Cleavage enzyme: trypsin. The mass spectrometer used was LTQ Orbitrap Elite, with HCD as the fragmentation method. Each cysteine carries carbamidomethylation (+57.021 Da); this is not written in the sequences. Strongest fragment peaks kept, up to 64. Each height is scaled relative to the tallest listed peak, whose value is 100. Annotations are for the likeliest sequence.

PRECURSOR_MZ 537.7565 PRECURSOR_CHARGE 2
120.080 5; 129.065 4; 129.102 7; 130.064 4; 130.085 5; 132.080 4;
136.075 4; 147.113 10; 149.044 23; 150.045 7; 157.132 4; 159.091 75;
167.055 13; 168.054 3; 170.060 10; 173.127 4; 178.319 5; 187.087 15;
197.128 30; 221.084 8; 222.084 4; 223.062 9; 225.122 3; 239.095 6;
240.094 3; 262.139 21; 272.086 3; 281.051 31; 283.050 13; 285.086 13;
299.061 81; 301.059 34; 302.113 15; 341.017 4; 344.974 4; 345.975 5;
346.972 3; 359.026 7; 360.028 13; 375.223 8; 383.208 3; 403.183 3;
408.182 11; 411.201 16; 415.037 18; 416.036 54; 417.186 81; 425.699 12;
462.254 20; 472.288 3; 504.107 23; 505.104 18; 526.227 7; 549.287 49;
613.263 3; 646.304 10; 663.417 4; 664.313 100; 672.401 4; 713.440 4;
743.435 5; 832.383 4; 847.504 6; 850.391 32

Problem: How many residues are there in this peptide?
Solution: Peptide length = 9 residues.

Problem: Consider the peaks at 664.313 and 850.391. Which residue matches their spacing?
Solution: Between the peaks lies a gap of 186.078, matching tryptophan (W), for which the residue mass is 186.079.

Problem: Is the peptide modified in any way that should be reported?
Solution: Yes (cyclisation to pyroglutamate on the N-terminus).

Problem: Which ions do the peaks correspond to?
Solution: 147.113: y1 +K; 262.139: y2 +D; 375.223: y3 +L; 462.254: y4 +S; 549.287: y5 +S; 664.313: y6 +D; 850.391: y7 +W; 425.699: y7^2; 225.122: b2 +(pyro)-QI; 411.201: b3 +W; 526.227: b4 +D; 613.263: b5 +S; 129.102: y1-18; 130.085: y1-17; 646.304: y6-18; 832.383: y7-18; 417.186: y7-17^2; 197.128: a2; 383.208: a3; 302.113: int(WD); 403.183: int(DSSL); 159.091: imm. W

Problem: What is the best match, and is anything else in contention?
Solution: (pyro)-QIWDSSLDK
Assignment confidence: very strong, 99%

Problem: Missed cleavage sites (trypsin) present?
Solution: No missed cleavages.

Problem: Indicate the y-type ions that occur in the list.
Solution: y1, y2, y3, y4, y5, y6 and y7.